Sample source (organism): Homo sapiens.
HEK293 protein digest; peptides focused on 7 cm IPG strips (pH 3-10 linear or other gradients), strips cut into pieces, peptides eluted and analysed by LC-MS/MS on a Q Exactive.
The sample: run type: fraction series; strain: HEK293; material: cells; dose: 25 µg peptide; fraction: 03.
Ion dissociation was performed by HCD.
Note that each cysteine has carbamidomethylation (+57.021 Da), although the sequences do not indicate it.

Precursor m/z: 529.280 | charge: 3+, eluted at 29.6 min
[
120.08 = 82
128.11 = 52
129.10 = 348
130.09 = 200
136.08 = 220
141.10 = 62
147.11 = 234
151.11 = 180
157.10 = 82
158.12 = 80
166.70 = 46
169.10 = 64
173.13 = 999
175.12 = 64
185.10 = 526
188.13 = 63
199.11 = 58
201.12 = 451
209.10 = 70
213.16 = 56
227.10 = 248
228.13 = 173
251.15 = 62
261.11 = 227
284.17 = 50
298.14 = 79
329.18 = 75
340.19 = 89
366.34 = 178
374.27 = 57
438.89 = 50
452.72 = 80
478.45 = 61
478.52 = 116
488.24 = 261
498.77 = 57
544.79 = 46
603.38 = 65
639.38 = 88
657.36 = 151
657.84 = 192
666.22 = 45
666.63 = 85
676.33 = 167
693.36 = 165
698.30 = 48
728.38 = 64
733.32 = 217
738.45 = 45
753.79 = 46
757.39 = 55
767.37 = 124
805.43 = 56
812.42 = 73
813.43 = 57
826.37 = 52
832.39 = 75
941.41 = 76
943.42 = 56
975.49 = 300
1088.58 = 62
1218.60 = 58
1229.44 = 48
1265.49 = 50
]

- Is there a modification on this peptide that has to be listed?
  The answer is no.

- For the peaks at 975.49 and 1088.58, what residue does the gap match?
  Peak-to-peak difference 113.09; matches leucine or isoleucine (L/I), residue mass 113.08.

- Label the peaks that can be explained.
  147.11 → y1
374.27 → y3
812.42 → y7
975.49 → y8
488.24 → y8²⁺
1088.58 → y9
544.79 → y9²⁺
657.84 → y11²⁺
438.89 → y11³⁺
693.36 → y12²⁺
201.12 → b2
129.10 → y1-H2O
130.09 → y1-NH3
173.13 → a2
298.14 → int APE
340.19 → int PEI
136.08 → immonium Y

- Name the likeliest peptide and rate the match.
  SIAPEIYGHEDVKK
Estimated confidence: 0.99
Alternative assignments: -